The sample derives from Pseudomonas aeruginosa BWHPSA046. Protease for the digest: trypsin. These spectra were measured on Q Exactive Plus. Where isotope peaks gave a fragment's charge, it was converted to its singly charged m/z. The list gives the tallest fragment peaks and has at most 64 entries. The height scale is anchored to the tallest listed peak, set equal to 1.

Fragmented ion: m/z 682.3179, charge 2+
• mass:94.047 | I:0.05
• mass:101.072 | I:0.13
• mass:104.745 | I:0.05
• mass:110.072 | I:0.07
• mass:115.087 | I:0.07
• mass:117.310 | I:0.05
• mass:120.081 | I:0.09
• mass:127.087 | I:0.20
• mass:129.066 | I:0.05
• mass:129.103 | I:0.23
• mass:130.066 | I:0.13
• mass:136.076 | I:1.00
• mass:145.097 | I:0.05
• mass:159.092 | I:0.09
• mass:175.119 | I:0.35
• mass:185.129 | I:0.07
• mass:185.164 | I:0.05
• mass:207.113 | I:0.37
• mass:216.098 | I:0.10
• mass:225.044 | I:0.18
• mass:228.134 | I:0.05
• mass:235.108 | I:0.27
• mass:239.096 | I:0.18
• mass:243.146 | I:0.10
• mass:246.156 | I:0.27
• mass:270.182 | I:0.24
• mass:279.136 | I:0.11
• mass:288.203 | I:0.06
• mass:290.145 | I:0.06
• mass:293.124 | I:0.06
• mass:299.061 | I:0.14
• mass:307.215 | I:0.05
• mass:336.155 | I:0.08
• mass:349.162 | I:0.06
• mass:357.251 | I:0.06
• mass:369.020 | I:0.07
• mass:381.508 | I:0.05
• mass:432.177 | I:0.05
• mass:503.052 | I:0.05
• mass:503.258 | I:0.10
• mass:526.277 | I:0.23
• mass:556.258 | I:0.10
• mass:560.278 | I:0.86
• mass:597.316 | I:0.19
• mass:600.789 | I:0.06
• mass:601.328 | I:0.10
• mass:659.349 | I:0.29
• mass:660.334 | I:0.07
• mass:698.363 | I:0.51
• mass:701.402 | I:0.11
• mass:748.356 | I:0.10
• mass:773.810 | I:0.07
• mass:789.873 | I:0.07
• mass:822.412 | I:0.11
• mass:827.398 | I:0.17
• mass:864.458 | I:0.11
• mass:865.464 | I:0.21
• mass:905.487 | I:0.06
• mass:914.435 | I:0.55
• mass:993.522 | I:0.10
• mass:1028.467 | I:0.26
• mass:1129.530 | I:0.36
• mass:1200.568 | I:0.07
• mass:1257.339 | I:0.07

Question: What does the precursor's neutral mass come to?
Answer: Neutral mass = 2 × (m/z − 1.00728) = 1362.621 Da.

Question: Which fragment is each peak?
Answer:
101.072,AG-CO internal
120.081,imm. F
129.066,AG internal
136.076,imm. Y
175.119,y1
207.113,a2
216.098,TN internal
235.108,b2
336.155,b3
526.277,y4
556.258,y10-H2O++
597.316,y5
600.789,y11++
698.363,y6
827.398,y7
914.435,y8
1129.530,y10
1200.568,y11

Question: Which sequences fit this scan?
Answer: YATNSETAGFFR
Estimated confidence: 0.99

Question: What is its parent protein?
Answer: Probable M18 family aminopeptidase 2 (apeB, Q9HYZ3), residues 342 to 353.

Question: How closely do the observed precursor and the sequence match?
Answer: That is an error of +0.6 ppm, since the calculated m/z is 682.3175.